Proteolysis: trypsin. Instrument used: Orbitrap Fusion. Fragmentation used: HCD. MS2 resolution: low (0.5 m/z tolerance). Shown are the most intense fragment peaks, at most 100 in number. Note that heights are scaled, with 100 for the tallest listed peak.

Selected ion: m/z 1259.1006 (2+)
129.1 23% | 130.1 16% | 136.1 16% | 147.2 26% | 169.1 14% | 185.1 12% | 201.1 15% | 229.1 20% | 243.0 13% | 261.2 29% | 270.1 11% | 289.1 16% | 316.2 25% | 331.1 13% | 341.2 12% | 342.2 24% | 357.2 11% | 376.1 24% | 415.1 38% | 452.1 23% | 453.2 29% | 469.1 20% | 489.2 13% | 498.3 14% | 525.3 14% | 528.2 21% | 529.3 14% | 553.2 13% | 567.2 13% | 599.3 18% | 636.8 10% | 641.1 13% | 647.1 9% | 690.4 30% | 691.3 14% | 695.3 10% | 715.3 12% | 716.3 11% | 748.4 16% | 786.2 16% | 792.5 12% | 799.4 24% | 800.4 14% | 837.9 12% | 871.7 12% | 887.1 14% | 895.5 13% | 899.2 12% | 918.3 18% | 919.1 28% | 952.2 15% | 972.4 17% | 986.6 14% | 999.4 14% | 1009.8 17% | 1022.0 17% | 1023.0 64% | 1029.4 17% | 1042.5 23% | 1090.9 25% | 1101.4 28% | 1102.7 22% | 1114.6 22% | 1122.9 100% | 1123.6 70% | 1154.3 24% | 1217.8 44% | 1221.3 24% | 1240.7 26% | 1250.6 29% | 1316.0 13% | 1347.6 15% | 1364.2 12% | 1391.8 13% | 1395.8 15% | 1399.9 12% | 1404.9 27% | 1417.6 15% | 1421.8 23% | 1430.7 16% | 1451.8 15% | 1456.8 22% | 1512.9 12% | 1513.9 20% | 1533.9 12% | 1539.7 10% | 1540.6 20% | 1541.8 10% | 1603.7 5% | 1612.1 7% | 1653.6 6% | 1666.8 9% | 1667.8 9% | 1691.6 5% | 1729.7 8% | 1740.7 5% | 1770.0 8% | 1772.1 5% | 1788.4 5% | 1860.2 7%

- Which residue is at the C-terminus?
  That is lysine (K).

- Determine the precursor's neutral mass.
  2516.187 Da = 2 × (m/z − 1.00728).

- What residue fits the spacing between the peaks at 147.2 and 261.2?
  A gap of 114.0 fits asparagine (N), residue mass 114.0.

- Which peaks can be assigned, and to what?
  {"y1": 147.2, "y2": 261.2, "y3": 376.1, "y4": 489.2, "y6": 748.4, "b3": 316.2, "b4": 415.1, "b5": 528.2, "b6": 599.3, "b8": 799.4, "b12": 1347.6, "b13": 1404.9, "b16": 1770.0, "y1-H2O": 129.1, "b2-H2O": 185.1, "immonium Y": 136.1, "b8 isotope": 800.4}

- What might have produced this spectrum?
  #1 SDIVIAVTYNRDGSYDMQIDNK | 0.99

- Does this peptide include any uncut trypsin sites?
  The number of missed sites is 1: after R11.

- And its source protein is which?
  Methylcrotonoyl-CoA carboxylase subunit alpha, mitochondrial (Mccc1, Q99MR8), residues 556 to 577.

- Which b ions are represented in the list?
  b3, b4, b5, b6, b8, b12, b13 and b16.

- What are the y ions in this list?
  y1, y2, y3, y4 and y6.